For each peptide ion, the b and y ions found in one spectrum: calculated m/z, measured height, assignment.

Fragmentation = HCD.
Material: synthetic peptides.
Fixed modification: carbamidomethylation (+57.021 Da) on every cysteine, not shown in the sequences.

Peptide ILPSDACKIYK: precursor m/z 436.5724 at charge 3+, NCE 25
(147.113,3) <y1>,
(227.175,11) <b2>,
(310.176,3) <y2>,
(492.745,6) <y8(2+)>,
(541.271,100) <y9(2+)>,
(597.813,4) <y10(2+)>,
(711.386,1) <y5>,
(782.423,2) <y6>,
(897.450,5) <y7>,
(984.482,7) <y8>

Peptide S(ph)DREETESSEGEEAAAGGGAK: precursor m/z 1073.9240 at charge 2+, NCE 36
(147.113,32) <y1>,
(218.150,20) <y2>,
(275.171,32) <y3>,
(332.193,40) <y4>,
(389.214,100) <y5>,
(439.134,3) <b3>,
(460.251,73) <y6>,
(531.289,46) <y7>,
(602.326,33) <y8>,
(731.368,17) <y9>,
(860.411,5) <y10>,
(917.432,24) <y11>,
(927.309,3) <b7>,
(932.911,31) <y19(2+)>,
(990.425,26) <y20(2+)>,
(1046.475,6) <y12>,
(1220.539,14) <y14>,
(1230.416,3) <b10>,
(1349.582,4) <y15>,
(1450.629,5) <y16>

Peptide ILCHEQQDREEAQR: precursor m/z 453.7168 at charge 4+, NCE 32
(175.119,9) <y1>,
(227.175,4) <b2>,
(303.178,2) <y2>,
(374.215,7) <y3>,
(394.704,16) <y6(2+)>,
(452.218,6) <y7(2+)>,
(475.887,75) <y11(3+)>,
(503.257,5) <y4>,
(516.247,11) <y8(2+)>,
(529.231,100) <y12(3+)>,
(566.925,55) <y13(3+)>,
(580.276,31) <y9(2+)>,
(632.300,4) <y5>,
(644.797,73) <y10(2+)>,
(713.327,77) <y11(2+)>,
(788.401,2) <y6>,
(793.342,16) <y12(2+)>

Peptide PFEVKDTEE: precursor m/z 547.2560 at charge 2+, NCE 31
(148.060,37) <y1>,
(245.128,64) <b2>,
(374.171,43) <b3>,
(378.151,2) <y3>,
(409.208,6) <b7(2+)>,
(473.239,21) <b4>,
(473.729,20) <b8(2+)>,
(493.178,3) <y4>,
(621.273,37) <y5>,
(716.361,8) <b6>,
(720.341,58) <y6>,
(817.409,8) <b7>,
(849.384,100) <y7>,
(946.452,11) <b8>,
(996.452,68) <y8>

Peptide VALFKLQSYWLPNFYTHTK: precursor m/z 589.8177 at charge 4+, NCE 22
(171.113,30) <b2>,
(248.160,1) <y2>,
(284.197,3) <b3>,
(398.703,2) <y6(2+)>,
(486.267,4) <y4>,
(504.251,42) <y8(2+)>,
(560.793,6) <y9(2+)>,
(618.842,7) <b10(2+)>,
(642.668,5) <y15(3+)>,
(649.330,7) <y5>,
(653.833,6) <y10(2+)>,
(675.384,2) <b11(2+)>,
(691.691,23) <y16(3+)>,
(729.386,100) <y17(3+)>,
(735.364,2) <y11(2+)>,
(753.065,45) <y18(3+)>,
(778.880,4) <y12(2+)>,
(796.399,5) <y6>,
(842.910,1) <y13(2+)>,
(887.535,2) <b8>,
(899.452,3) <y14(2+)>,
(910.442,3) <y7>,
(963.499,3) <y15(2+)>,
(1007.495,30) <y8>,
(1050.598,4) <b9>,
(1120.579,2) <y9>,
(1236.678,2) <b10>,
(1349.762,1) <b11>

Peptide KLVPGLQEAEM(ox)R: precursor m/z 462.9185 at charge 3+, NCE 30
(175.119,9) <y1>,
(242.186,4) <b2>,
(261.621,10) <y4(2+)>,
(304.710,4) <b6(2+)>,
(322.154,20) <y2>,
(341.255,48) <b3>,
(368.739,2) <b7(2+)>,
(390.171,5) <y6(2+)>,
(433.261,1) <b8(2+)>,
(438.307,2) <b4>,
(451.197,27) <y3>,
(495.329,100) <b5>,
(522.234,52) <y4>,
(523.750,28) <y9(2+)>,
(573.285,1) <y10(2+)>,
(608.413,57) <b6>,
(651.277,61) <y5>,
(736.472,12) <b7>,
(779.335,16) <y6>,
(865.514,5) <b8>,
(949.441,2) <y8>

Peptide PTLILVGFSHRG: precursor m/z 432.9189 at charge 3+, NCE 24
(185.103,2) <y3(2+)>,
(199.108,14) <b2>,
(228.619,14) <y4(2+)>,
(232.140,3) <y2>,
(302.154,25) <y5(2+)>,
(312.192,13) <b3>,
(330.664,37) <y6(2+)>,
(369.199,17) <y3>,
(380.198,21) <y7(2+)>,
(425.276,38) <b4>,
(436.741,18) <y8(2+)>,
(456.231,52) <y4>,
(493.283,16) <y9(2+)>,
(538.360,53) <b5>,
(549.825,34) <y10(2+)>,
(600.348,31) <y11(2+)>,
(603.300,22) <y5>,
(637.428,5) <b6>,
(660.321,100) <y6>,
(694.450,15) <b7>,
(759.390,20) <y7>,
(872.474,12) <y8>,
(985.558,3) <y9>

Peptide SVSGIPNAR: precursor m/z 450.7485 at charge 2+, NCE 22
(175.119,2) <y1>,
(187.108,88) <b2>,
(229.130,5) <y4(2+)>,
(274.140,12) <b3>,
(285.672,2) <y5(2+)>,
(331.161,20) <b4>,
(357.698,11) <y7(2+)>,
(360.199,1) <y3>,
(407.233,2) <y8(2+)>,
(444.245,9) <b5>,
(457.252,100) <y4>,
(570.336,3) <y5>,
(627.357,14) <y6>,
(714.389,99) <y7>

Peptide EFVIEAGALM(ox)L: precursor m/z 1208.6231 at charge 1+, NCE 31
(277.118,69) <b2>,
(279.137,100) <y2>,
(376.187,87) <b3>,
(392.221,33) <y3>,
(489.271,27) <b4>,
(520.280,22) <y5>,
(591.317,24) <y6>,
(618.313,29) <b5>,
(746.372,41) <b7>,
(817.409,83) <b8>

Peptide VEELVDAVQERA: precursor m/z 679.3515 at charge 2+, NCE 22
(229.118,62) <b2>,
(246.156,10) <y2>,
(358.161,61) <b3>,
(375.199,16) <y3>,
(444.233,2) <y8(2+)>,
(471.245,65) <b4>,
(500.775,2) <y9(2+)>,
(503.257,48) <y4>,
(565.296,22) <y10(2+)>,
(570.313,45) <b5>,
(602.326,29) <y5>,
(629.817,8) <y11(2+)>,
(634.828,21) <b11(2+)>,
(673.363,27) <y6>,
(685.340,11) <b6>,
(756.377,15) <b7>,
(788.390,100) <y7>,
(855.446,11) <b8>,
(887.458,53) <y8>,
(983.504,3) <b9>,
(1000.542,19) <y9>,
(1112.547,2) <b10>,
(1129.585,25) <y10>,
(1258.627,1) <y11>

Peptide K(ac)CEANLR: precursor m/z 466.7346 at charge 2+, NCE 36
(175.119,26) <y1>,
(288.203,9) <y2>,
(331.143,9) <b2>,
(402.246,7) <y3>,
(460.186,6) <b3>,
(473.283,42) <y4>,
(531.223,2) <b4>,
(602.326,89) <y5>,
(762.356,100) <y6>

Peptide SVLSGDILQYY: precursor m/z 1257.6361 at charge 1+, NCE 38
(182.081,25) <y1>,
(187.108,100) <b2>,
(300.192,72) <b3>,
(345.145,7) <y2>,
(387.224,20) <b4>,
(444.245,8) <b5>,
(559.272,55) <b6>,
(672.356,12) <b7>,
(785.440,2) <b8>

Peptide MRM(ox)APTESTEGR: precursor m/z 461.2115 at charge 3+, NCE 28
(175.119,2) <y1>,
(181.095,3) <y3(2+)>,
(218.096,4) <b3(2+)>,
(231.619,5) <y4(2+)>,
(232.140,22) <y2>,
(253.614,11) <b4(2+)>,
(275.135,5) <y5(2+)>,
(288.149,10) <b2>,
(302.141,22) <b5(2+)>,
(352.665,17) <b6(2+)>,
(361.183,28) <y3>,
(417.186,10) <b7(2+)>,
(435.184,7) <b3>,
(438.707,7) <y8(2+)>,
(460.702,4) <b8(2+)>,
(462.231,40) <y4>,
(506.221,57) <b4>,
(549.263,100) <y5>,
(625.793,2) <y11(2+)>,
(678.305,40) <y6>,
(704.322,19) <b6>,
(779.353,15) <y7>,
(833.364,11) <b7>,
(876.406,2) <y8>,
(920.396,2) <b8>